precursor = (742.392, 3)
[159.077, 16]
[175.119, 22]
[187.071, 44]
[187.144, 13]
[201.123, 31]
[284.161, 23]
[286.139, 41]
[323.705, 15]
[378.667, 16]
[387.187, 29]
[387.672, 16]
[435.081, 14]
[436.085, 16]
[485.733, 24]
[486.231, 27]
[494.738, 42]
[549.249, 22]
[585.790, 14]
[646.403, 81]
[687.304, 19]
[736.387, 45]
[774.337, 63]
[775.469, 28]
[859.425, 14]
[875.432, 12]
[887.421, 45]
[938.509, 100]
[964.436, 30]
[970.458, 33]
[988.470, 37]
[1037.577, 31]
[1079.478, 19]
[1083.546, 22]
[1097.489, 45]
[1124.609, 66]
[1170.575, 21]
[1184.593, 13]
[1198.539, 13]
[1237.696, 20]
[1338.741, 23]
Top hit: REAESNSITLSVYEPFKVR - secure
Molecular formula: C98H157N27O32
Calculated mass: 2224.1488 Da
Backbone bonds with an ion: 10 of 18
Observed mass: 2224.154 Da
Order not shown by the fragments: R1-E4, S5-N6, Y13-E14, P15-V18
Identified fragments: 175.119 is y1+, 201.123 is SI internal, 323.705 is y5++, 378.667 is b7-H2O++, 387.672 is b7++, 485.733 is b9-H2O++, 486.231 is b4+, 494.738 is b9++, 585.790 is b11-H2O++, 646.403 is y5+, 687.304 is b6+, 736.387 is parent-H2O+++, 774.337 is b7+, 859.425 is a8+, 887.421 is b8+, 938.509 is y7+, 970.458 is b9-H2O+, 988.470 is b9+, 1037.577 is y8+, 1083.546 is b10-H2O+, 1124.609 is y9+, 1170.575 is b11-H2O+, 1237.696 is y10+, 1338.741 is y11+

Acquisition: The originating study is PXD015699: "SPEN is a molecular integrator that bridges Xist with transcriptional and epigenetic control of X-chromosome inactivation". The sample analysed here came from Mus musculus. The proteins underwent trypsin digestion. MS/MS on Q Exactive HF-X, fragmentation by HCD.